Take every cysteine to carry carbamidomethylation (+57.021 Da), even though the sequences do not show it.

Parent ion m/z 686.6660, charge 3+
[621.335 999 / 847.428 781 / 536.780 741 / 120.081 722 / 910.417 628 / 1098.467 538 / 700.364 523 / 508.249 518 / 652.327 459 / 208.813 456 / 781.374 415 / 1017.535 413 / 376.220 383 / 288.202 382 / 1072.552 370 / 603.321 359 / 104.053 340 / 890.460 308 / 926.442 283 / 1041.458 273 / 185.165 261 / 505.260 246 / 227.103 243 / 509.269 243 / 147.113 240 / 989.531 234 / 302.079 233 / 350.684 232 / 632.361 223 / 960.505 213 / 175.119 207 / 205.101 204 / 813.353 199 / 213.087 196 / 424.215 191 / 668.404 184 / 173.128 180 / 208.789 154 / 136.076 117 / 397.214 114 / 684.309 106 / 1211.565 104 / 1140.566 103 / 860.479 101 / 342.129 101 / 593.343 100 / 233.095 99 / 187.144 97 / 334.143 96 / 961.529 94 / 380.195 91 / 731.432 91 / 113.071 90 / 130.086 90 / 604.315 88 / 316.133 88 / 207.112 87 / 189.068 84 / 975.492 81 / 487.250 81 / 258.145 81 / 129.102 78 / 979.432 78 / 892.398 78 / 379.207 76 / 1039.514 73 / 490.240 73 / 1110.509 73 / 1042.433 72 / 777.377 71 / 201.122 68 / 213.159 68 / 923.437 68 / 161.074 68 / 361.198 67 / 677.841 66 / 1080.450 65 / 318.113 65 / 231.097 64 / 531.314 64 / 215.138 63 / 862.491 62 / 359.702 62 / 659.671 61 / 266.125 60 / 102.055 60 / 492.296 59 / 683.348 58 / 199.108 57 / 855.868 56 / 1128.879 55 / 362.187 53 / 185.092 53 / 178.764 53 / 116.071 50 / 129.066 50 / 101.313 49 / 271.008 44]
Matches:
1. ELHQIPEIGMEEFETQK (99%)
Modifications: none
Theoretical neutral mass: 2056.9776 Da
Matched intensity: 58%
Bond coverage: 14 of 16
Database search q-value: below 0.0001
Protein: N-acetyldiaminopimelate deacetylase (BSQ49_08345, A0A3Q8CYX0)
Protein positions: 14-30
Protein's organism: Liquorilactobacillus hordei
Neutral mass: 2056.976 Da
Peak labels:
102.055 a1
104.053 M immonium
120.081 F immonium
129.102 y1-H2O
130.086 y1-NH3
147.113 y1
161.074 internal GM-CO
189.068 internal GM
199.108 internal PE-CO
213.087 internal ET-H2O
215.138 a2
227.103 internal PE
231.097 internal ET
258.145 y2-NH3
266.125 internal HQ
318.113 internal GME
359.702 b6++
362.187 b3-H2O
376.220 y3
379.207 internal LHQ
380.195 b3
424.215 b7++
487.250 y4-H2O
490.240 b4-H2O
492.296 internal LHQI
505.260 y4
508.249 b4
509.269 b9++
593.343 a5
603.321 b5-H2O
604.315 b5-NH3
621.335 b5
652.327 y5
700.364 b6-H2O
777.377 b13++
781.374 y6
847.428 b7
892.398 b15++
910.417 y7
960.505 b8
1017.535 b9
1041.458 y8
1080.450 y9-H2O
1098.467 y9
1211.565 y10

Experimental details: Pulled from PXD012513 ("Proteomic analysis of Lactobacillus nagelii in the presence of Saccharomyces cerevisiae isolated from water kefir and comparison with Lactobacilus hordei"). Sample conditions: organism: Liquorilactobacillus hordei; strain: TMW 1.1822; material: whole culture cells; treatment: none (single culture); time: 10 hour; medium: water kefir medium. The proteins underwent trypsin digestion. Spectra were acquired by HCD fragmentation; the instrument was Q Exactive HF.